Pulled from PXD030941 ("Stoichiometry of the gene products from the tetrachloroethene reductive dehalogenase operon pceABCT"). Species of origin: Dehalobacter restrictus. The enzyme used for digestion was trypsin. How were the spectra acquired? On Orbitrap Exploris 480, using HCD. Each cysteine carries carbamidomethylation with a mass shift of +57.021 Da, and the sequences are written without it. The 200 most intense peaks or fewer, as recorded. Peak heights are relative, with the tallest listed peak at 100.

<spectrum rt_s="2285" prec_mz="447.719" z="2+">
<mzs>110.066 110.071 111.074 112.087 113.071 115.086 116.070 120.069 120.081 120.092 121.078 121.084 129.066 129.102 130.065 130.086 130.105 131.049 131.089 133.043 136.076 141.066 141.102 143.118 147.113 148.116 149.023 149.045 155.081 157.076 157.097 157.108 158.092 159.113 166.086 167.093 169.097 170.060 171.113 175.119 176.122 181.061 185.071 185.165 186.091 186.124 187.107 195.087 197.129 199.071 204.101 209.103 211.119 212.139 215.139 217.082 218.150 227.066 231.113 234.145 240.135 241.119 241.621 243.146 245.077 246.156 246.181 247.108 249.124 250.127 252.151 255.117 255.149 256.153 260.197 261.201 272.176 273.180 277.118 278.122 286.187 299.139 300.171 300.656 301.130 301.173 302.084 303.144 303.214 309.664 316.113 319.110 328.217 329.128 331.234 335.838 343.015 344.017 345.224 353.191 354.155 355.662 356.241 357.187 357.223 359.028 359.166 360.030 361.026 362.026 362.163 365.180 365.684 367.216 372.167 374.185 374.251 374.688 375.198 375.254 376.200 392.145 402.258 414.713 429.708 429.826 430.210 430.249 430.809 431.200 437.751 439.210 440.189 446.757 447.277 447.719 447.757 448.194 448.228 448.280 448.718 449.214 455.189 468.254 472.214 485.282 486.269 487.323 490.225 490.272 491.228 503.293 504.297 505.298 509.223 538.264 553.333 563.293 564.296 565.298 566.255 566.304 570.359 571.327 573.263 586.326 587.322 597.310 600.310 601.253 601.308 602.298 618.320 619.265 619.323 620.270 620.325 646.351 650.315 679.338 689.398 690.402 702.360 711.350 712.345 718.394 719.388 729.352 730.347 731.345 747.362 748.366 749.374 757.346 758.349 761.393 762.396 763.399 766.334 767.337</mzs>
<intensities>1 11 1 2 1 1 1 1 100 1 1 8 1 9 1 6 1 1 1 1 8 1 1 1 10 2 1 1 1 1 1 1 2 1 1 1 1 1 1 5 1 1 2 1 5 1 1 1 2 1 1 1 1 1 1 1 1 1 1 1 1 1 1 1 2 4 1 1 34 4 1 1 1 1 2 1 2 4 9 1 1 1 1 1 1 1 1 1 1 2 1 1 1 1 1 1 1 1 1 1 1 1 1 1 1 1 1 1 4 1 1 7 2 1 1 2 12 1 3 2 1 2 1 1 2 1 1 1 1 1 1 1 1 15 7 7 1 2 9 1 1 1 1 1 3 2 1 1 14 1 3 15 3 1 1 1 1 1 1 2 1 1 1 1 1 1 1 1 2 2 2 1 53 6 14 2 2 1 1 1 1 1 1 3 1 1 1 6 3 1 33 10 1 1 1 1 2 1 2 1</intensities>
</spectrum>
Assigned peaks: 147.113 is y1 +K, 303.214 is y2 +R, 374.251 is y3 +A, 503.293 is y4 +E, 252.151 is y4^2, 618.320 is y5 +D, 309.664 is y5^2, 747.362 is y6 +E, 374.185 is y6^2, 277.118 is b2 +FE, 392.145 is b3 +D, 129.102 is y1-H2O, 130.086 is y1-NH3, 286.187 is y2-NH3, 356.241 is y3-H2O, 357.223 is y3-NH3, 485.282 is y4-H2O, 486.269 is y4-NH3, 243.146 is y4-H2O^2, 600.310 is y5-H2O, 300.656 is y5-H2O^2, 729.352 is y6-H2O, 365.180 is y6-H2O^2, 249.124 is a2, 439.210 is parent-NH3^2, 447.719 is parent^2, 217.082 is ED-CO internal, 227.066 is ED-H2O internal, 245.077 is ED internal, 316.113 is DEA internal, 357.187 is EAR internal, 472.214 is DEAR internal, 112.087 is immonium R-NH3, 120.081 is immonium F, 121.084 is immonium F M+1, 130.105 is y1-H2O M+1, 131.089 is y1-NH3 M+1, 148.116 is y1 M+1, 250.127 is a2 M+1, 278.122 is b2 M+1, 365.684 is y6-H2O^2 M+1, 374.688 is y6^2 M+1, 375.254 is y3 M+1, 504.297 is y4 M+1, 505.298 is y4 M+2, 619.323 is y5 M+1, 620.325 is y5 M+2, 748.366 is y6 M+1, 749.374 is y6 M+2
Assignment: FEDEARK
Estimated probability: 0.99
Elemental formula: C38H59N11O14
Bonds covered: 6 of 6
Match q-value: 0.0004
From protein: GMP synthase [glutamine-hydrolyzing] (guaA, A0A857DLK2)
Peptide ends: one end was not made by the enzyme